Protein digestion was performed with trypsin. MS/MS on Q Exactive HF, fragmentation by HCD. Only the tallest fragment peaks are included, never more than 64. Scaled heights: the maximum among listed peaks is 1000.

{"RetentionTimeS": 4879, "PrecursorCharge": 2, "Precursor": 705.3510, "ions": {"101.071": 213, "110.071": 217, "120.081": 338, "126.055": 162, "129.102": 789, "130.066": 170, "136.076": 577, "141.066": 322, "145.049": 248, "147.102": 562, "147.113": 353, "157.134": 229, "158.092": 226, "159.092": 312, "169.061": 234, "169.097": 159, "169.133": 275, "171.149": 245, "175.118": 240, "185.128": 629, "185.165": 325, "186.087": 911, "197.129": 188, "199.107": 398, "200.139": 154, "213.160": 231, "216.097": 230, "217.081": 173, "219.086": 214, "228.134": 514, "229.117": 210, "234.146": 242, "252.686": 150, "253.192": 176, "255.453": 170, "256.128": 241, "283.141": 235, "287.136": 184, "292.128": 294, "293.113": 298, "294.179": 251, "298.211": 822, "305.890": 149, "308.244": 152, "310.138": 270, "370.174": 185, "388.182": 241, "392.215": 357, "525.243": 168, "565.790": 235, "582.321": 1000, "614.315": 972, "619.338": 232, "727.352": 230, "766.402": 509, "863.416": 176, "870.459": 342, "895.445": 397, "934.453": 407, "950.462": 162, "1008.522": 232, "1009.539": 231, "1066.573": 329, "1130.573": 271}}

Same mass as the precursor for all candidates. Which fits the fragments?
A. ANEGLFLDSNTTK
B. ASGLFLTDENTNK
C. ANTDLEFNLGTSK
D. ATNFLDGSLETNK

(C)

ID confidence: 0.99
Assigned peaks:
ion	m/z
b2	186.087
y1-18	129.102
y7	766.402
y8	895.445
y4	392.215
y1	147.113
imm. F	120.081
y2	234.146
b2-17	169.061
y9	1008.522
y6	619.338
a2	158.092
b3	287.136